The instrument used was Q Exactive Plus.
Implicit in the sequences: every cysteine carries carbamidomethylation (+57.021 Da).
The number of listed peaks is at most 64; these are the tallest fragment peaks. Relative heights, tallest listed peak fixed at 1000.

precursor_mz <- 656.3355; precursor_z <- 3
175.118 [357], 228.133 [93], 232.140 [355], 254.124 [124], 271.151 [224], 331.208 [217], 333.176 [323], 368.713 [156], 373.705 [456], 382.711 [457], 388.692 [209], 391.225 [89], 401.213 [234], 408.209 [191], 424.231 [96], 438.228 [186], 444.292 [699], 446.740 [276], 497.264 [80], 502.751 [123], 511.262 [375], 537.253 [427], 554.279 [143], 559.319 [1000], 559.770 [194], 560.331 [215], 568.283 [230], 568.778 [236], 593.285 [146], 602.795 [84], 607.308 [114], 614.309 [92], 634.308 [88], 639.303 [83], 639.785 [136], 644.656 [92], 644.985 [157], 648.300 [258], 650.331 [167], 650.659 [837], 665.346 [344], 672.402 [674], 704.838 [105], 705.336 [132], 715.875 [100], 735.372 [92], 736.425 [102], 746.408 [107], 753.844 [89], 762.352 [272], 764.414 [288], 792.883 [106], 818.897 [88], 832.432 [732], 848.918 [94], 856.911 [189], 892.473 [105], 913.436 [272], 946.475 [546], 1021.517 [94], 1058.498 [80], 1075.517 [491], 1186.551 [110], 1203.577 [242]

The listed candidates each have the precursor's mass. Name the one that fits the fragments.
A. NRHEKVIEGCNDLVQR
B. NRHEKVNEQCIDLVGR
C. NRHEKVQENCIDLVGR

Option: C; peptide: NRHEKVQENCIDLVGR.

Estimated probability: 99%
Annotation: 175.12 -> y1+ | 228.13 -> int VQ | 232.14 -> y2+ | 254.12 -> b2-NH3+ | 271.15 -> b2+ | 331.21 -> y3+ | 333.18 -> b5++ | 373.71 -> b6-H2O++ | 382.71 -> b6++ | 408.21 -> b3+ | 438.23 -> b7-NH3++ | 444.29 -> y4+ | 446.74 -> b7++ | 502.75 -> b8-NH3++ | 511.26 -> b8++ | 537.25 -> b4+ | 559.32 -> y5+ | 559.77 -> b9-NH3++ | 560.33 -> y5+ M+1 | 568.28 -> b9++ | 568.78 -> b9++ M+1 | 593.29 -> y10-H2O++ | 639.79 -> b10-NH3++ | 648.30 -> b10++ | 650.33 -> parent-H2O+++ | 650.66 -> parent-NH3+++ | 665.35 -> b5+ | 672.40 -> y6+ | 704.84 -> b11++ | 705.34 -> b11++ M+1 | 715.88 -> y12++ | 736.43 -> a6+ | 746.41 -> b6-H2O+ | 753.84 -> b12-NH3++ | 762.35 -> b12++ | 764.41 -> b6+ | 818.90 -> b13++ | 832.43 -> y7+ | 848.92 -> y14++ | 892.47 -> b7+ | 946.48 -> y8+ | 1021.52 -> b8+ | 1058.50 -> y9-NH3+ | 1075.52 -> y9+ | 1186.55 -> y10-NH3+ | 1203.58 -> y10+